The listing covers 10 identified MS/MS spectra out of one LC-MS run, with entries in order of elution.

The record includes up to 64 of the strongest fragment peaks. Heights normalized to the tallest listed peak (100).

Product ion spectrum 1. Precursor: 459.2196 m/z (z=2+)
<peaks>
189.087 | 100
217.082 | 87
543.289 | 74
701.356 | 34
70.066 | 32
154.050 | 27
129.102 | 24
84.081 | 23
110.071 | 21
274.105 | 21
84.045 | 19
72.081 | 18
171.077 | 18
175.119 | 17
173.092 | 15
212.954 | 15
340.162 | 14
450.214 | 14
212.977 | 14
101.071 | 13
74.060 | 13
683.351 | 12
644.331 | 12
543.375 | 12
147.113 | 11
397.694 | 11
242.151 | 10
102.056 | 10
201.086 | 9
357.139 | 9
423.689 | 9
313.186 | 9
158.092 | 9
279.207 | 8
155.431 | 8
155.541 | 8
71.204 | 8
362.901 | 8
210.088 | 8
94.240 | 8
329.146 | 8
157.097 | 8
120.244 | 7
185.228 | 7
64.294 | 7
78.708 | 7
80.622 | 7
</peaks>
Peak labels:
- 70.066: P immonium
- 74.060: T immonium
- 84.045: E-H2O immonium
- 84.081: K-NH3 immonium
- 101.071: Q immonium
- 102.056: E immonium
- 129.102: y1-H2O
- 147.113: y1
- 189.087: a2
- 217.082: b2
- 274.105: b3
- 340.162: int. PNQ
- 357.139: b4-H2O
- 450.214: parent-H2O++
- 543.289: y5
- 644.331: y6
- 683.351: y7-H2O
- 701.356: y7
Peptide: SEGTPNQGK
Estimated confidence: 98%
Also possible: none
Chemical formula: C36H60N12O16
Monoisotopic mass: 916.4250 Da
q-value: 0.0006
Taxon: Bos taurus
Precursor neutral mass: 916.425 Da

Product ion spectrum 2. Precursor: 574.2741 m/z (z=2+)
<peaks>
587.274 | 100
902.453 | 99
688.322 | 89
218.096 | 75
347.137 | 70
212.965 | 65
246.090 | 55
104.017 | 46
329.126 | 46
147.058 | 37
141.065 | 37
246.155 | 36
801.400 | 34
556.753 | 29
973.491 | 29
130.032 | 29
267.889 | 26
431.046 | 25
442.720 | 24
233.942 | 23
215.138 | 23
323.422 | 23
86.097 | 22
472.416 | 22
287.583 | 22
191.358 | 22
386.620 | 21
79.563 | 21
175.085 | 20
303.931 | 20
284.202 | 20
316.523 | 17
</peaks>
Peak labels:
- 86.097: L/I immonium
- 147.058: a1
- 215.138: int. TI
- 218.096: a2
- 246.090: b2
- 246.155: y2
- 329.126: b3-H2O
- 347.137: b3
- 442.720: y8-H2O++
- 587.274: y5
- 688.322: y6
- 801.400: y7
- 902.453: y8
- 973.491: y9
Peptide: C(pam)ATITPDEAR
Estimated confidence: 99%
Also possible: none
Chemical formula: C46H78N14O18S
Monoisotopic mass: 1146.5339 Da
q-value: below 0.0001
Taxon: Bos taurus
Precursor neutral mass: 1146.534 Da

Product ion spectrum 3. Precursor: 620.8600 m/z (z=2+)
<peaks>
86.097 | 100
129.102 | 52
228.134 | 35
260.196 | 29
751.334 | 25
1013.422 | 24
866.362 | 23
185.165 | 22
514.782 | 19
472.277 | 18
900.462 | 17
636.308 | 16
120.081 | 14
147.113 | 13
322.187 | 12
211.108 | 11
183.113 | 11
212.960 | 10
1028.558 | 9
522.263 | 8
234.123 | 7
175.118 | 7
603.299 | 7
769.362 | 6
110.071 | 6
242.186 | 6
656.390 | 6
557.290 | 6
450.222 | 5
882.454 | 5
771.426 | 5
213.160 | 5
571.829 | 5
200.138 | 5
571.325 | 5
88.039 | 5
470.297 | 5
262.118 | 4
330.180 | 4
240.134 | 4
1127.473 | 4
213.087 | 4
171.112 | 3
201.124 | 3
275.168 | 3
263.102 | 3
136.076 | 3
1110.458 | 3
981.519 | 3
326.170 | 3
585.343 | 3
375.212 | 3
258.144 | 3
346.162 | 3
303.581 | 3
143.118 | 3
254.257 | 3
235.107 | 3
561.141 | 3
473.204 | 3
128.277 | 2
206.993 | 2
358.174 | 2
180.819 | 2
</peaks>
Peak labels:
- 86.097: L/I immonium
- 88.039: D immonium
- 129.102: y1-H2O
- 147.113: y1
- 185.165: a2
- 213.087: int. PD
- 213.160: b2
- 240.134: int. KE-H2O
- 242.186: y2-H2O
- 258.144: int. KE
- 260.196: y2
- 326.170: int. LPD
- 470.297: b4
- 472.277: y4
- 514.782: y9++
- 571.325: y10++
- 571.829: y10++ isotope
- 656.390: y6
- 771.426: y7
- 882.454: y8-H2O
- 900.462: y8
- 981.519: b9
- 1028.558: y9
Peptide: VLKEDALPDLK
Estimated confidence: 99%
Also possible: none
Chemical formula: C56H97N13O18
Monoisotopic mass: 1239.7075 Da
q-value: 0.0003
Taxon: Bos taurus
Precursor neutral mass: 1239.705 Da

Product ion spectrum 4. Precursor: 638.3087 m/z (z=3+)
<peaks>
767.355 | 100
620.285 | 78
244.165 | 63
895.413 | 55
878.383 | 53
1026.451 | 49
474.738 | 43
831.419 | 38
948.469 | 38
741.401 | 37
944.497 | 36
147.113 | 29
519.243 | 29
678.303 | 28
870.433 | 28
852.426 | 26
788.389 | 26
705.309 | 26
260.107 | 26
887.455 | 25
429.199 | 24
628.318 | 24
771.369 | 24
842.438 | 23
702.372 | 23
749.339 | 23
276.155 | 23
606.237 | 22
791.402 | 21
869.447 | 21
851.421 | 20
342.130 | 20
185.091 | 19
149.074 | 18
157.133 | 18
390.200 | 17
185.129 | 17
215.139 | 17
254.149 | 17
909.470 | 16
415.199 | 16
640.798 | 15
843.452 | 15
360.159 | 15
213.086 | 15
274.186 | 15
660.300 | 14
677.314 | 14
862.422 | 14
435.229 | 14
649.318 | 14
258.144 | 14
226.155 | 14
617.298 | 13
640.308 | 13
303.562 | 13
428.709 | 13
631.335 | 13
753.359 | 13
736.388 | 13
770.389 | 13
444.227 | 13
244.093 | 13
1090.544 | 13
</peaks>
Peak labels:
- 147.113: y1
- 244.093: int. NE
- 254.149: int. PGV
- 258.144: y2-H2O
- 260.107: int. MQ
- 276.155: y2
- 435.229: b8-H2O++
- 444.227: b8++
- 519.243: y4
- 617.298: b5-NH3
- 620.285: y5
- 640.308: y11++
- 749.339: y6-H2O
- 767.355: y6
- 770.389: b7-H2O
- 771.369: b7-NH3
- 788.389: b7
- 869.447: b8-H2O
- 870.433: b8-NH3
- 878.383: y7-NH3
- 887.455: b8
- 895.413: y7
- 1026.451: y8
Peptide: QKFETPGVMQFTNEEK
Estimated confidence: 99%
Also possible: none
Chemical formula: C84H129N21O28S
Monoisotopic mass: 1911.9037 Da
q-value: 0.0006
Precursor neutral mass: 1911.904 Da

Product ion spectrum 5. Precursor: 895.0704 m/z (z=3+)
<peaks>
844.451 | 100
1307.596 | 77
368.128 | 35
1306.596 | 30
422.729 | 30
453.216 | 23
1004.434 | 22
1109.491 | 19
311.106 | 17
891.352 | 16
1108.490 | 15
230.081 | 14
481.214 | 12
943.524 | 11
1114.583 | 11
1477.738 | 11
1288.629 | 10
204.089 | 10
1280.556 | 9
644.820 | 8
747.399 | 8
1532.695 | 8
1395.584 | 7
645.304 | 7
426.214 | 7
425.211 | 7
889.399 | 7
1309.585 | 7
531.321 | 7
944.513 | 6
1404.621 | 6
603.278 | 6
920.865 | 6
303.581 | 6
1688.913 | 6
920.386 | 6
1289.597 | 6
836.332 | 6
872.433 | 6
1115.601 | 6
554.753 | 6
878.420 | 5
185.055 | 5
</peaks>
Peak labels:
- 185.055: b2-H2O
- 422.729: y7++
- 531.321: y4
- 644.820: y11++
- 747.399: y6
- 844.451: y7
- 889.399: parent-NH3+++
- 891.352: b8
- 920.386: b16++
- 943.524: y8
- 1004.434: b9
- 1114.583: y10
- 1280.556: b11
- 1288.629: y11
- 1395.584: b12
- 1532.695: y13
Peptide: DSAQKDDMIFEDC(pam)GNVPSELKDR
Estimated confidence: 90%
Also possible: none
Chemical formula: C110H175N31O43S2
Monoisotopic mass: 2682.1901 Da
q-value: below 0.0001
Taxon: Bos taurus
Precursor neutral mass: 2682.189 Da
Apparently also in the isolation window: YM(ox)GLPTPEDNLDSYR, charge 2, m/z 893.90; its peaks: b2 311.106, b3 368.128, y3 425.211, b4 481.214, y9 1108.490, y11 1306.596

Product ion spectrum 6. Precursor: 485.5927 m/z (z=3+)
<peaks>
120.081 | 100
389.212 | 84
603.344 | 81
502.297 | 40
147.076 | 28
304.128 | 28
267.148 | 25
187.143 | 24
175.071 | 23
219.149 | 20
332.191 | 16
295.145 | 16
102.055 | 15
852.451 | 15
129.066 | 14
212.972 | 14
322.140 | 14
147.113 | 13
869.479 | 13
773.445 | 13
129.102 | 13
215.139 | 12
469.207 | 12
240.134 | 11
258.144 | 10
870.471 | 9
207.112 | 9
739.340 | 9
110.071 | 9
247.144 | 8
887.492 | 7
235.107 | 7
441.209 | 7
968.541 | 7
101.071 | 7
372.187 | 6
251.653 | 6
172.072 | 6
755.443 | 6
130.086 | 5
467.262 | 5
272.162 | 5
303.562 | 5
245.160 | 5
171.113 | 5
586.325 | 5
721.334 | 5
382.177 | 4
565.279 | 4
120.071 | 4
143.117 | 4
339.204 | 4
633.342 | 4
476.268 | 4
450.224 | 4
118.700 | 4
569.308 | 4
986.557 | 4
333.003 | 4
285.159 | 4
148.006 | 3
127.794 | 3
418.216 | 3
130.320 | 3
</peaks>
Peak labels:
- 101.071: Q immonium
- 120.081: F immonium
- 129.102: y1-H2O
- 130.086: y1-NH3
- 143.117: int. GL-CO
- 147.076: a2
- 147.113: y1
- 171.113: int. GL
- 172.072: int. NG
- 175.071: b2
- 187.143: int. LT-CO
- 207.112: int. SF-CO
- 215.139: int. LT
- 219.149: int. FV-CO
- 235.107: int. SF
- 247.144: int. FV
- 251.653: y5++
- 258.144: y2-NH3
- 267.148: int. FF-CO
- 272.162: int. GLT
- 295.145: int. FF
- 304.128: b3-H2O
- 322.140: b3
- 332.191: y3
- 372.187: y4-NH3
- 382.177: int. SFF
- 389.212: y4
- 441.209: a4
- 469.207: b4
- 502.297: y5
- 586.325: y6-NH3
- 603.344: y6
- 721.334: b7-H2O
- 739.340: b7
- 755.443: y8-H2O
- 773.445: y8
- 869.479: y9-H2O
- 870.471: y9-NH3
- 887.492: y9
- 968.541: y10-H2O
- 986.557: y10
Peptide: SSFFVNGLTLGGQK
Estimated confidence: 99%
Also possible: none
Chemical formula: C66H103N17O20
Monoisotopic mass: 1453.7565 Da
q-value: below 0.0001
Precursor neutral mass: 1453.756 Da

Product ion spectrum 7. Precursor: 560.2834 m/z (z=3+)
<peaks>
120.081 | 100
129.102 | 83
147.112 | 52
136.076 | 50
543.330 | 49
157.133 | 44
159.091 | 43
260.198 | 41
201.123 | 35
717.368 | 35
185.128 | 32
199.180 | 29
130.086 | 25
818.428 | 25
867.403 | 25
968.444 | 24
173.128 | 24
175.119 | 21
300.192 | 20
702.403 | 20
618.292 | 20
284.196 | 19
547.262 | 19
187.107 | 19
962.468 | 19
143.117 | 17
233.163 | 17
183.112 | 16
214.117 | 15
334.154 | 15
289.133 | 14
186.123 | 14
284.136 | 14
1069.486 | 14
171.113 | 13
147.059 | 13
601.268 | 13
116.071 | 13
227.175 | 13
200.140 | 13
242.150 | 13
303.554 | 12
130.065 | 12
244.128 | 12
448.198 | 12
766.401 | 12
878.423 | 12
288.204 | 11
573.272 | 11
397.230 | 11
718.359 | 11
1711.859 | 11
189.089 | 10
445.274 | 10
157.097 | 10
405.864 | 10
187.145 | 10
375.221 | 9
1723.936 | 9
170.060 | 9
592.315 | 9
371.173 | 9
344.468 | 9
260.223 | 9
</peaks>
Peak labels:
- 120.081: F immonium
- 129.102: y1-H2O
- 130.086: y1-NH3
- 147.112: y1
- 159.091: W immonium
- 244.128: int. VGS
- 260.198: y2
- 334.154: b2
- 448.198: b3
- 543.330: y4
- 547.262: b4
- 601.268: b5-NH3
- 618.292: b5
- 717.368: b6
- 818.428: y6
- 962.468: b9
Peptide: WFNVAVGSTC(pam)PWLK
Estimated confidence: 99%
Also possible: none
Chemical formula: C80H115N19O19S
Monoisotopic mass: 1677.8337 Da
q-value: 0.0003
Precursor neutral mass: 1677.828 Da

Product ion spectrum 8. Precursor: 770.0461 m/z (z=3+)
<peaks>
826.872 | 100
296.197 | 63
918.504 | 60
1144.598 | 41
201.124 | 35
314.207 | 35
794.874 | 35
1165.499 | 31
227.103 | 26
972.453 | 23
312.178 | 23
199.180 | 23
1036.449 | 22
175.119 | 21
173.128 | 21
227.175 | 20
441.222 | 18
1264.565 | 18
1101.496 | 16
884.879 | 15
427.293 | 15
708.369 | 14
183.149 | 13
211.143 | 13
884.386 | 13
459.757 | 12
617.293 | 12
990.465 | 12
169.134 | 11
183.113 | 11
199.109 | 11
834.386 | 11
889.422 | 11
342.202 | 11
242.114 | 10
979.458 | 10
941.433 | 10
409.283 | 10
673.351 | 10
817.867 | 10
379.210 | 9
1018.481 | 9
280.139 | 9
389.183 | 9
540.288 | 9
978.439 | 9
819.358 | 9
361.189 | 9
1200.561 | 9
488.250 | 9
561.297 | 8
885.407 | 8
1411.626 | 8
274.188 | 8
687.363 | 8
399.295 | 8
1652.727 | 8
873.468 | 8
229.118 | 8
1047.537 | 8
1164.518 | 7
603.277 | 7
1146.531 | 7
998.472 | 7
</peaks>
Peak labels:
- 175.119: y1
- 280.139: b3
- 379.210: b4
- 459.757: y8++
- 561.297: y5
- 673.351: b6
- 708.369: y6
- 889.422: b8
- 918.504: y8
- 972.453: b9-H2O
- 990.465: b9
- 1047.537: y9
- 1144.598: y10
- 1164.518: b10
Peptide: AAHVFFTDTC(pam)PEPLFSELGR
Estimated confidence: 90%
Also possible: none
Chemical formula: C105H154N26O31S
Monoisotopic mass: 2307.0994 Da
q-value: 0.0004
Taxon: Bos taurus
Precursor neutral mass: 2307.116 Da
Apparently also in the isolation window: ISLLLDPGSFVESDM(ox)FVEHR, charge 3, m/z 769.71; its peaks: b2 201.124, y2 312.178, b3 314.207, b4 427.293, y3 441.222, y4 540.288, y8 1036.449, y9 1165.499, y10 1264.565, y11 1411.626, y14 1652.727

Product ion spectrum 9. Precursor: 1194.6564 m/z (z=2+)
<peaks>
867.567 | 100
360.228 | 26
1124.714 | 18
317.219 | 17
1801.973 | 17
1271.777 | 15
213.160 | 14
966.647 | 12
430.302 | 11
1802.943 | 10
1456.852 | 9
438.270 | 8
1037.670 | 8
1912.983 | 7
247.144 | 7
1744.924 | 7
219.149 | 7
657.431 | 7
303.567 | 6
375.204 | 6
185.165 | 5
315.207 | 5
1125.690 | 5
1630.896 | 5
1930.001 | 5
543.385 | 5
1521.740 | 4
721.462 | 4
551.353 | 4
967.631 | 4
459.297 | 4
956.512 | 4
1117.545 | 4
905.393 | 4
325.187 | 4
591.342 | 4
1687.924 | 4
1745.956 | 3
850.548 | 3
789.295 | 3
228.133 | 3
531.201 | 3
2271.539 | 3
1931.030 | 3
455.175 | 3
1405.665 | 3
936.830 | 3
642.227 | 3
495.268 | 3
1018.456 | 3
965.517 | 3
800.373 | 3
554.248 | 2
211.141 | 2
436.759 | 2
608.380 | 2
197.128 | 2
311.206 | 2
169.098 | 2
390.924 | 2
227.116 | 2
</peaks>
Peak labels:
- 185.165: a2
- 197.128: int. VP
- 213.160: b2
- 219.149: int. FV-CO
- 228.133: int. VQ
- 247.144: int. FV
- 317.219: y3
- 325.187: int. PLN
- 360.228: b3
- 375.204: int. FVQ
- 430.302: y4
- 438.270: int. PLNL
- 459.297: b4
- 543.385: y5
- 551.353: int. PLNLI
- 608.380: int. PLNLIG
- 657.431: y6
- 850.548: y8-NH3
- 867.567: y8
- 956.512: y19-H2O++
- 965.517: y19++
- 966.647: y9
- 1037.670: y10
- 1117.545: b11
- 1124.714: y11
- 1271.777: y12
- 1405.665: b14-NH3
- 1456.852: y14
- 1521.740: b15
- 1630.896: y15
- 1687.924: y16
- 1744.924: y17
- 1801.973: y18
- 1912.983: y19-NH3
- 1930.001: y19
Peptide: VIFVQGGGC(pam)GQFSAVPLNLIGLK
Estimated confidence: 99%
Also possible: none
Chemical formula: C110H178N28O29S
Monoisotopic mass: 2387.3035 Da
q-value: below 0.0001
Taxon: Bos taurus
Precursor neutral mass: 2387.298 Da

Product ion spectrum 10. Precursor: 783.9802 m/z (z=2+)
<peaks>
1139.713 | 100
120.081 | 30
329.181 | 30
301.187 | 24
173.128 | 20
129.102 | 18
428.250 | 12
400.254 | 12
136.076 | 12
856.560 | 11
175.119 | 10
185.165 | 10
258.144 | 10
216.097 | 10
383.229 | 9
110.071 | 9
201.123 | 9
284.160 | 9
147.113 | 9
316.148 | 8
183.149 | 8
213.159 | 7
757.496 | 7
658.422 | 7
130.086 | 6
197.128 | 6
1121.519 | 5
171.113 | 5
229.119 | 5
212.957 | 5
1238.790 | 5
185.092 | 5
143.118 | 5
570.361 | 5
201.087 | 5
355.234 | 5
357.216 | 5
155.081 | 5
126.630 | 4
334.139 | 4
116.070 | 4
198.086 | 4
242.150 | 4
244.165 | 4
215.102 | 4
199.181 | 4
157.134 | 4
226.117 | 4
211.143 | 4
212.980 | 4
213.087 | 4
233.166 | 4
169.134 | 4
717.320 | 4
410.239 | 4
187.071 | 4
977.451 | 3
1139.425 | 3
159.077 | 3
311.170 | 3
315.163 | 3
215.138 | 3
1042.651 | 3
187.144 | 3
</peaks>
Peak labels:
- 159.077: b2
- 175.119: y1
- 198.086: b3-H2O
- 216.097: b3
- 258.144: int. SGL
- 284.160: int. VPS
- 301.187: a4
- 311.170: b4-H2O
- 329.181: b4
- 383.229: int. VPSV
- 400.254: a5
- 410.239: b5-H2O
- 428.250: b5
- 570.361: y11++
- 658.422: y6
- 757.496: y7
- 856.560: y8
- 1042.651: y10
- 1139.713: y11
- 1238.790: y12
Peptide: ASGLVPSVVVLVATVR
Estimated confidence: 99%
Also possible: none
Chemical formula: C71H127N19O20
Monoisotopic mass: 1565.9505 Da
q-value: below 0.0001
Taxon: Bos taurus
Precursor neutral mass: 1565.946 Da

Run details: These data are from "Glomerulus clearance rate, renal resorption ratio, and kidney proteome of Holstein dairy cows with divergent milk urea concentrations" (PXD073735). Sample from Bos taurus. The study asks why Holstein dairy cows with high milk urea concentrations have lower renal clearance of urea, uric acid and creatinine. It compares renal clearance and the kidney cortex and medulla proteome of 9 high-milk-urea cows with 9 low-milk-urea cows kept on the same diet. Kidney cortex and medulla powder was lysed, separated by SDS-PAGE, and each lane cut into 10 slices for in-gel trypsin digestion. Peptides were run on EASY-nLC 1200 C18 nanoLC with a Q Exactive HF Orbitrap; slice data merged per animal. Recorded for this sample: strain: German Holstein; material: kidney cortex and medulla; medium: total mixed ration, 15% crude protein. Proteolysis was carried out with trypsin. Run on Q Exactive HF.